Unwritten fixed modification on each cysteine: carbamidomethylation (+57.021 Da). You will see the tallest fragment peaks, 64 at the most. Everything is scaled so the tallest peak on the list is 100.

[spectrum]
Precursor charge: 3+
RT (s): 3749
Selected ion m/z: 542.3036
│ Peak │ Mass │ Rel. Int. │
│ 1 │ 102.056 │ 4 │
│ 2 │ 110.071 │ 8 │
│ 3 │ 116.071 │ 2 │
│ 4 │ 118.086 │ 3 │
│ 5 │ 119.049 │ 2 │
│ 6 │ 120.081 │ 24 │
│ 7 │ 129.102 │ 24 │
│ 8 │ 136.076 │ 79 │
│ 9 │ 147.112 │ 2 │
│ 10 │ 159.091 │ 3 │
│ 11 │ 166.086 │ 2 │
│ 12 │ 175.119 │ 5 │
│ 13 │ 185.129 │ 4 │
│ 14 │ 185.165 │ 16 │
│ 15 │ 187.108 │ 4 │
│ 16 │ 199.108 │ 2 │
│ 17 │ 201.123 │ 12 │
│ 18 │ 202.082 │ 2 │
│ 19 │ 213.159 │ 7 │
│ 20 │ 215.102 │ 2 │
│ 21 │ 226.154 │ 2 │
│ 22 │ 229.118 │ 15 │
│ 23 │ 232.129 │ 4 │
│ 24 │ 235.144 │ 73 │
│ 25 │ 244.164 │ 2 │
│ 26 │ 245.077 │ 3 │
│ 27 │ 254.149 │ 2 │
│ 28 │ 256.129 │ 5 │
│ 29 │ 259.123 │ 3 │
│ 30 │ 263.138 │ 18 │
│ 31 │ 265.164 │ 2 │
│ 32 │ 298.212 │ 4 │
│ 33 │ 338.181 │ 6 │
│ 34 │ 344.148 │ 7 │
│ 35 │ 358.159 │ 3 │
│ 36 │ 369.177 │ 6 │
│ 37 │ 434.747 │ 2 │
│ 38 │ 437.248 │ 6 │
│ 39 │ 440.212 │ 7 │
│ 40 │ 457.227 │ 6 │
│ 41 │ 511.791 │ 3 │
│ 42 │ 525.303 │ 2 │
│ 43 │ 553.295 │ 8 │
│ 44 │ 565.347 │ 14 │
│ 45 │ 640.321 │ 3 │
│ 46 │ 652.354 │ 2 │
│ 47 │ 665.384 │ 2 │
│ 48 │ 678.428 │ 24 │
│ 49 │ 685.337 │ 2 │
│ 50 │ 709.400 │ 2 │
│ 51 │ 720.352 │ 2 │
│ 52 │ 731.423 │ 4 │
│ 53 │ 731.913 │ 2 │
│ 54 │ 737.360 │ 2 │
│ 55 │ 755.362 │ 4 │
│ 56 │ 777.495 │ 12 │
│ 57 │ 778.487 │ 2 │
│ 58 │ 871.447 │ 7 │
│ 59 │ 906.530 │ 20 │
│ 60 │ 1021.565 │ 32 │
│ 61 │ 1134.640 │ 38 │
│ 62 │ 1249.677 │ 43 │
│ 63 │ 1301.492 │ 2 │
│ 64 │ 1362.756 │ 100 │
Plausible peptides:
#1 YVLDLDEVIKVYR: 0.99
Chemical formula: C76H121N17O22
Calculated mass: 1623.8872 Da
Matched intensity: 76%
Bonds covered: 12 of 12
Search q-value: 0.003
Cleavage: one end was not made by the enzyme
Peak identities: y1 (175.119) | y2 (338.181) | y3 (437.248) | y4 (565.347) | y5 (678.428) | y6 (777.495) | y7 (906.530) | y8 (1021.565) | y9 (1134.640) | y10 (1249.677) | y11 (1362.756) | y12^2+ (731.423) | b2 (263.138) | a2 (235.144) | VL-CO internal (185.165) | LD-CO internal (201.123) | VL internal (213.159) | LD internal (229.118) | DE internal (245.077) | LDE internal (358.159) | LDLD internal (457.227) | E immonium (102.056) | Y immonium (136.076)

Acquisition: The biological source of the sample is Mus musculus. FACS-sorted cells or tissue homogenised in 6 M guanidine HCl, 80% acetonitrile precipitation, HLB µElution SPE, reduction and alkylation; nano-flow LC-MS/MS on Q Exactive Plus, data-dependent acquisition, PEAKS identification. Enzyme used for proteolysis: trypsin.